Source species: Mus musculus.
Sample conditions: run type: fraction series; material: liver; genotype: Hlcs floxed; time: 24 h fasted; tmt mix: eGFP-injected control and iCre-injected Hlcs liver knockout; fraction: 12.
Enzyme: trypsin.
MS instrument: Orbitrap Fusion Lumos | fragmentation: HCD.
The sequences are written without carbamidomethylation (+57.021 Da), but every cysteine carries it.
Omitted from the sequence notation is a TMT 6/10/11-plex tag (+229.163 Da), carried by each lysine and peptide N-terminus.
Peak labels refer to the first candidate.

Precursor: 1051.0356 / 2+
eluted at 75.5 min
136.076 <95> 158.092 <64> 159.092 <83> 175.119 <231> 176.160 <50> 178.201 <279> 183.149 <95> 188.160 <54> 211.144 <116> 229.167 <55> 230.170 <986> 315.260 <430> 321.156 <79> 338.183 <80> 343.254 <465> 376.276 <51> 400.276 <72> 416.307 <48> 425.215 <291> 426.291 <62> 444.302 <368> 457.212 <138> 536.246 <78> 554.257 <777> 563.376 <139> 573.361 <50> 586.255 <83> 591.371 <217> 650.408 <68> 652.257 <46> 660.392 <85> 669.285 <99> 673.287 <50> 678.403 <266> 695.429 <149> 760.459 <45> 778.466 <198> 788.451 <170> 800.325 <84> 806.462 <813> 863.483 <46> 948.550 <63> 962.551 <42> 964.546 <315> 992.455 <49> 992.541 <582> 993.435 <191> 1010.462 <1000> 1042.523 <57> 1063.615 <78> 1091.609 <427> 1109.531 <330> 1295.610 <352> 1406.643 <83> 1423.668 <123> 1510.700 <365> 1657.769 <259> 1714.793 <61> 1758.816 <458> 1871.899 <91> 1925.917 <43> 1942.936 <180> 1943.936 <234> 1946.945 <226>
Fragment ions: 175.119 [y1] | 338.183 [y2] | 425.215 [y3] | 554.257 [y4] | 669.285 [y5] | 800.325 [y6] | 457.212 [y7(2+)] | 1010.462 [y8] | 1109.531 [y9] | 1295.610 [y10] | 1423.668 [y11] | 1510.700 [y12] | 1657.769 [y13] | 1758.816 [y14] | 343.254 [b1] | 444.302 [b2] | 591.371 [b3] | 678.403 [b4] | 806.462 [b5] | 992.541 [b6] | 1091.609 [b7] | 158.092 [y1-17] | 321.156 [y2-17] | 536.246 [y4-18] | 652.257 [y5-17] | 992.455 [y8-18] | 993.435 [y8-17] | 1406.643 [y11-17] | 426.291 [b2-18] | 573.361 [b3-18] | 660.392 [b4-18] | 788.451 [b5-18] | 315.260 [a1] | 416.307 [a2] | 563.376 [a3] | 650.408 [a4] | 778.466 [a5] | 964.546 [a6] | 1063.615 [a7] | 1042.523 [prec-17(2+)] | 183.149 [PL-28 internal] | 211.144 [PL internal] | 586.255 [PLMDE internal] | 673.287 [PLMDES internal] | 136.076 [imm Y] | 159.092 [imm W] | 230.170 [whole tag]
Peptide: ITFSQWVPLMDESYR, probability 0.99
PTMs: only the fixed ones
Theoretical neutral mass: 2100.0553 Da
Precursor error: +0.6 ppm
Matched intensity: 87%
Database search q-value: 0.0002
Protein: Bifunctional epoxide hydrolase 2 (Ephx2, P34914)
Location: 58-72
Precursor neutral mass: 2100.057 Da